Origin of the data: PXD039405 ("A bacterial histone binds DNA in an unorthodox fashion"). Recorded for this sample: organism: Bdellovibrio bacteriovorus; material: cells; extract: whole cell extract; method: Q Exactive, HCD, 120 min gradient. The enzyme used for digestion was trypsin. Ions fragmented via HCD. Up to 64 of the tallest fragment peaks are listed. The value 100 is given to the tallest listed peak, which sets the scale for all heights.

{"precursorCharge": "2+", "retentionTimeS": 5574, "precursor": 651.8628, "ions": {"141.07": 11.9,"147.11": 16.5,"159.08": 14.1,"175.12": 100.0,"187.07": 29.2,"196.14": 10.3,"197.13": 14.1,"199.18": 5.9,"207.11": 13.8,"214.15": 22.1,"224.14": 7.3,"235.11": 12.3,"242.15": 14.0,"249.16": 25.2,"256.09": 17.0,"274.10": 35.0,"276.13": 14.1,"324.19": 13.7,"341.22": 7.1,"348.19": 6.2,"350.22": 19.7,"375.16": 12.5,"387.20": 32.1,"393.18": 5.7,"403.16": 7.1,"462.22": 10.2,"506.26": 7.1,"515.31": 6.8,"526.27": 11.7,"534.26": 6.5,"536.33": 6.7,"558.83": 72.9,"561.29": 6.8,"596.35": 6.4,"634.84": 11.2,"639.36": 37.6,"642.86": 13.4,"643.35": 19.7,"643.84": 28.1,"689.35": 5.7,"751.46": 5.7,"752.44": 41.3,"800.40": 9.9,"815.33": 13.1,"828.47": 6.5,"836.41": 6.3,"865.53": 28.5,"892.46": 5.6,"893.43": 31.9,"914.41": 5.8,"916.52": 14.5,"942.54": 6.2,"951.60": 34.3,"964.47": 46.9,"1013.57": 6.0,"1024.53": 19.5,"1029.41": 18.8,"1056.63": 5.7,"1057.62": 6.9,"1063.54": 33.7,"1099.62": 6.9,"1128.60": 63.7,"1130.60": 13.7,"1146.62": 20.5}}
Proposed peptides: {"GESFLLLRPDR": 0.99}
Mods: none
Formula: C58H95N17O17
Monoisotopic mass: 1301.7092 Da
Mass error: +1.4 ppm
Matched intensity: 52%
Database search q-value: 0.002
Neutral mass: 1301.711 Da
Assigned peaks: 175.12 = y1 | 387.20 = y3 | 515.31 = y8(2+) | 558.83 = y9(2+) | 187.07 = b2 | 274.10 = b3 | 534.26 = b5 | 916.52 = b8 | 1013.57 = b9 | 1128.60 = b10 | 526.27 = y4-17 | 639.36 = y5-17 | 751.46 = y6-18 | 752.44 = y6-17 | 865.53 = y7-17 | 1099.62 = y9-17 | 256.09 = b3-18 | 403.16 = b4-18 | 159.08 = a2 | 506.26 = a5 | 642.86 = prec-18(2+) | 643.35 = prec-17(2+) | 207.11 = internal SF-28 | 235.11 = internal SF | 348.19 = internal SFL
Probable co-eluting peptide: QLVAGFQVEADK, 2+, precursor 652.85. Ions: 147.11 = y1 | 242.15 = b2 | 341.22 = b3 | 462.22 = y4 | 561.29 = y5 | 689.35 = y6 | 836.41 = y7 | 893.43 = y8 | 964.47 = y9 | 1063.54 = y10